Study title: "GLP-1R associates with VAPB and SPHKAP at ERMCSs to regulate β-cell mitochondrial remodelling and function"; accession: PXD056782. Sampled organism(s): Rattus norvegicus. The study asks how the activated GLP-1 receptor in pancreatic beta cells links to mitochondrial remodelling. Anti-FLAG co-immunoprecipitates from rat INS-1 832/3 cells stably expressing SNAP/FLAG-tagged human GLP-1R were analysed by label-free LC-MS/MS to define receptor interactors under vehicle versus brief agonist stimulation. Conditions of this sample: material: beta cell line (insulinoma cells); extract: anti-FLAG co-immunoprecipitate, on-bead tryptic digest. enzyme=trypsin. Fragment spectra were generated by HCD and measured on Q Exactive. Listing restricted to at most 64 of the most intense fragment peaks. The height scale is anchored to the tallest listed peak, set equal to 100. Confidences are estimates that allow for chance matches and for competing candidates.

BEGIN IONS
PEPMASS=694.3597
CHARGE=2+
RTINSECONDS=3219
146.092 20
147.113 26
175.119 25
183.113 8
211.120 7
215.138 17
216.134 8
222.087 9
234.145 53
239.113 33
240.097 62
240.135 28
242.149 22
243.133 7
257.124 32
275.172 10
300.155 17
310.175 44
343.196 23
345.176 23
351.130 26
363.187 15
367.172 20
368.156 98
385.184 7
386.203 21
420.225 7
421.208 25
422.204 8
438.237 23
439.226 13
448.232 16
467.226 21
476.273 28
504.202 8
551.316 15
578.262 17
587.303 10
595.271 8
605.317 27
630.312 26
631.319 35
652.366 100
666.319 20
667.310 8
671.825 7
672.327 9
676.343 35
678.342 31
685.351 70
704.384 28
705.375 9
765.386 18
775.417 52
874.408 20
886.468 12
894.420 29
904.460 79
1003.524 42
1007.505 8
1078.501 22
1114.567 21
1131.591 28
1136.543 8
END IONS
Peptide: QQQVEAVELESK, near certain
Mods: none; Theoretical neutral mass: 1386.6991 Da; Precursor error: +4.2 ppm; Matched intensity: 57%; Backbone bonds with an ion: 10 of 11; Taxon: Rattus norvegicus; Neutral mass: 1386.705 Da; Residues the ladder does not order: none
Explained peaks: 147.11 (y1+), 215.14 (internal EL-CO), 216.13 (y2-H2O+), 234.15 (y2+), 239.11 (b2-H2O+), 240.10 (b2-NH3+), 243.13 (internal EL), 257.12 (b2+), 300.16 (internal VEA), 345.18 (y3-H2O+), 363.19 (y3+), 367.17 (b3-H2O+), 368.16 (b3-NH3+), 385.18 (b3+), 467.23 (b4-NH3+), 476.27 (y4+), 587.30 (y5-H2O+), 605.32 (y5+), 666.32 (b6-H2O+), 667.31 (b6-NH3+), 685.35 (precursor-H2O++), 704.38 (y6+), 765.39 (b7-H2O+), 775.42 (y7+), 894.42 (b8-H2O+), 904.46 (y8+), 1003.52 (y9+), 1007.51 (b9-H2O+), 1114.57 (y10-NH3+), 1131.59 (y10+), 1136.54 (b10-H2O+)